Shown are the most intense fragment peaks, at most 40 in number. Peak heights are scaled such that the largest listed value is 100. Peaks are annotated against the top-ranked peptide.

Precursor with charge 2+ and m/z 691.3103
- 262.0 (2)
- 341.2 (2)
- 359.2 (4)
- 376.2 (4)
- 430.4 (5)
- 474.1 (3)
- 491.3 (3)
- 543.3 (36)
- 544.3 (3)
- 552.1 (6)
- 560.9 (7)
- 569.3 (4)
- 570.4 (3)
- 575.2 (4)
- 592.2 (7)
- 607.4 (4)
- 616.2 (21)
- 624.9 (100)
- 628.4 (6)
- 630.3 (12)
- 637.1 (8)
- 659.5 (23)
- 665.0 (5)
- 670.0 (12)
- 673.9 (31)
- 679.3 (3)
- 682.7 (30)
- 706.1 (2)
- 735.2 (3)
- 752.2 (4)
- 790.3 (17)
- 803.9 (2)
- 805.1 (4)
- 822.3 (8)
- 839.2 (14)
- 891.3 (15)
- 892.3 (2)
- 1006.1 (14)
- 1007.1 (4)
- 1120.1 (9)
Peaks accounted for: {"b3": 543.3, "parent-18^2": 682.7, "b5": 790.3, "b6": 891.3, "y7": 839.2, "b7": 1006.1, "b4": 630.3, "b8": 1120.1, "y7-17": 822.3, "y5": 592.2, "b2": 430.4, "y5-17": 575.2, "y6": 752.2, "y3": 376.2, "y3-17": 359.2, "b7+i": 1007.1, "y4": 491.3, "y4-17": 474.1, "b3+i": 544.3, "y6-17": 735.2, "y2": 262.0, "b6+i": 892.3}
Possible peptides:
1) [+229.1629]-AEISC[+57.0215]TDNQD: 99%
Molecular formula: C51[13C]4H89N14[15N]O24S | Monoisotopic mass: 1380.6030 Da | Cleavages seen: 7 of 9 | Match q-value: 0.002 | Taxon: Homo sapiens | Precursor neutral mass: 1380.606 Da | Stretches of unproven order: A1-E2, Q9-D10

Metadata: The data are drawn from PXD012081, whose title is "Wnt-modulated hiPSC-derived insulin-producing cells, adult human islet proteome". Sampled organism(s): Homo sapiens. Recorded for this sample: run type: fraction series; material: hiPSC-derived pancreatic endocrine cells and adult pancreatic islets (mixed in TMT pool); extract: basic pH reversed-phase peptide fraction. Digestion of the proteins employed trypsin. Fragmentation by CID; spectra measured on Orbitrap Fusion. Fragment tolerance: 0.5 m/z.